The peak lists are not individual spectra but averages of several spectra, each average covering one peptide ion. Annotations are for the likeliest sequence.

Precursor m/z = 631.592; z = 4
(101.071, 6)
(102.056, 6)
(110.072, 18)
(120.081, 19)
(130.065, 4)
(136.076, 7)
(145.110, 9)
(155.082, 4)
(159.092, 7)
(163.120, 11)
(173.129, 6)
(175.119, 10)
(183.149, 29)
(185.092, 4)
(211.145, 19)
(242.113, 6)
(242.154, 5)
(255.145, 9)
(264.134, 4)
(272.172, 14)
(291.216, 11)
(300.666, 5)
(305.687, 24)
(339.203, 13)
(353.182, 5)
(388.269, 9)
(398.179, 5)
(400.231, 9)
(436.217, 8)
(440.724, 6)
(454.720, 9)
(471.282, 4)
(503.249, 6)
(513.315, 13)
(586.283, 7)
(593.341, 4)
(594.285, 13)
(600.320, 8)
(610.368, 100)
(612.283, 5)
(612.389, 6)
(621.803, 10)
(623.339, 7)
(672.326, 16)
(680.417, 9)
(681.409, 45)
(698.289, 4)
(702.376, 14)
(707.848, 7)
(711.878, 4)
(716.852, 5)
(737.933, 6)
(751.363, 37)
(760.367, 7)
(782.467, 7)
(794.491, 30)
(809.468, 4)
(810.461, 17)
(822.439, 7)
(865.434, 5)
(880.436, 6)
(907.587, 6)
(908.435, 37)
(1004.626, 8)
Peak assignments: [(175.119, "y1+ +R"), (272.172, "y2+ +P"), (400.231, "y3+ +Q"), (513.315, "y4+ +L"), (610.368, "y5+ +P"), (305.687, "y5++"), (681.409, "y6+ +A"), (794.491, "y7+ +L"), (1004.626, "y9+ +PL"), (398.179, "b5++"), (908.435, "b6+ +L"), (454.720, "b6++"), (503.249, "b7++ +P"), (716.852, "b12++"), (760.367, "b13++ +S"), (865.434, "b15++ +PL"), (255.145, "y2-NH3+"), (593.341, "y5-NH3+"), (471.282, "b3-H3PO4+"), (600.320, "b4-H3PO4+"), (300.666, "b4-H3PO4++"), (810.461, "b6-H3PO4+"), (586.283, "b9-H2O++"), (621.803, "b10-H2O++"), (672.326, "b11-H2O++"), (707.848, "b12-H2O++"), (751.363, "b13-H2O++"), (880.436, "a6+"), (183.149, "int PL-CO"), (185.092, "int PS"), (211.145, "int PL"), (242.154, "int LQ"), (339.203, "int PLQ"), (353.182, "int PPSA"), (101.071, "immonium Q"), (102.056, "immonium E"), (145.110, "intact tag")]
Sequences that fit:
1. [+144.1021]-TRS[+79.9663]EPLPPSATASPLLAPLQPR 0.75
2. [+144.1021]-T[+79.9663]RSEPLPPSATASPLLAPLQPR 0.25
Too few site-determining ions to place the modification firmly.
Protein: Histone deacetylase 7 (Hdac7, Q8C2B3) | Residues: 342-363 | Organism: Mus musculus

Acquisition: The sample under study is from Mus musculus. Ion dissociation was performed by HCD.